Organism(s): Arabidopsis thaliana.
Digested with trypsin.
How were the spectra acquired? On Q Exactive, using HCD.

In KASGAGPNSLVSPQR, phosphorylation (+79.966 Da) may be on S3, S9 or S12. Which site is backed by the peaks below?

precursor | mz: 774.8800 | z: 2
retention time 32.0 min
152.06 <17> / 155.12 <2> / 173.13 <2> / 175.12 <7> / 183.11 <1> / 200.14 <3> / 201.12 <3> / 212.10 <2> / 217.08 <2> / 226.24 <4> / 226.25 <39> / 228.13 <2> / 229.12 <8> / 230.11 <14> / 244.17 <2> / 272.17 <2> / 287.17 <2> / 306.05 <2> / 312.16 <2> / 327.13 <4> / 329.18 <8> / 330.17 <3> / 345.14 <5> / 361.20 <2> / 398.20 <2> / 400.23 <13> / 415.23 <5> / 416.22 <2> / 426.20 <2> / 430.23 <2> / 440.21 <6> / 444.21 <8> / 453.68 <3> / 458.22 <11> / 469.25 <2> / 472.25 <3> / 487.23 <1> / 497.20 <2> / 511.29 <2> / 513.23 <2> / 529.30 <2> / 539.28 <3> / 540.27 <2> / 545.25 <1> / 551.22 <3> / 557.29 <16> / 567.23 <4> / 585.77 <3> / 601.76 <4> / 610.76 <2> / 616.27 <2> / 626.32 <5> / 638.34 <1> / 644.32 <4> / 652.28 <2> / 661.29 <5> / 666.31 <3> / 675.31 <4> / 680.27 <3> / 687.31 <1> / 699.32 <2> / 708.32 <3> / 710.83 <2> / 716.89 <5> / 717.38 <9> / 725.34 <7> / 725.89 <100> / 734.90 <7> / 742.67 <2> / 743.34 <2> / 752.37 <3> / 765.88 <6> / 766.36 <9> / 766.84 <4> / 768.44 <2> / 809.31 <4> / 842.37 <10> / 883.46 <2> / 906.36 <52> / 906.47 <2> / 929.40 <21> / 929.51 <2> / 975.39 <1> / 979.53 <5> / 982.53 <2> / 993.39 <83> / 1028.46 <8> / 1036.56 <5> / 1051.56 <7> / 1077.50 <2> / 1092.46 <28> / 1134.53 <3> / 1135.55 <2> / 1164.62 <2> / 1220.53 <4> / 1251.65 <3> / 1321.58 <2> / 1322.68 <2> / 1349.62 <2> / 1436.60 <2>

For y4 at 567.23, b10 at 883.46 and b11 at 982.53, S12 gives a match and placement on S9 gives none. Evidence: b5 at 415.23, y4 at 567.23 and y10 at 1134.53. Fits S12. Does not fit S3. The modification sits at S12, so the peptide is KASGAGPNSLVS(ph)PQR.

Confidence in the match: high, 99%
Fragment annotation: 175.12 = y1, 400.23 = y3, 567.23 = y4, 1077.50 = y9, 1134.53 = y10, 1349.62 = y13, 675.31 = y13++, 710.83 = y14++, 200.14 = b2, 287.17 = b3, 415.23 = b5, 472.25 = b6, 883.46 = b10, 982.53 = b11, 469.25 = y4-H3PO4, 768.44 = y7-H3PO4, 979.53 = y9-H3PO4, 1036.56 = y10-H3PO4, 1164.62 = y12-H3PO4, 1251.65 = y13-H3PO4, 1322.68 = y14-H3PO4, 183.11 = b2-NH3, 398.20 = b5-NH3, 752.37 = b9-H2O, 1051.56 = b12-H3PO4, 725.89 = prec-H3PO4++, 766.36 = prec-NH3++, 511.29 = int PNSLV
Further peaks fit a co-eluting peptide: IDTQVSPEEM(ox)NDR, charge 2, m/z 775.34; its peaks: 229.12 = b2, 330.17 = b3, 458.22 = b4, 551.22 = y4, 557.29 = b5, 644.32 = b6, 680.27 = y5, 809.31 = y6, 906.36 = y7, 993.39 = y8, 1092.46 = y9, 1220.53 = y10, 1321.58 = y11, 1436.60 = y12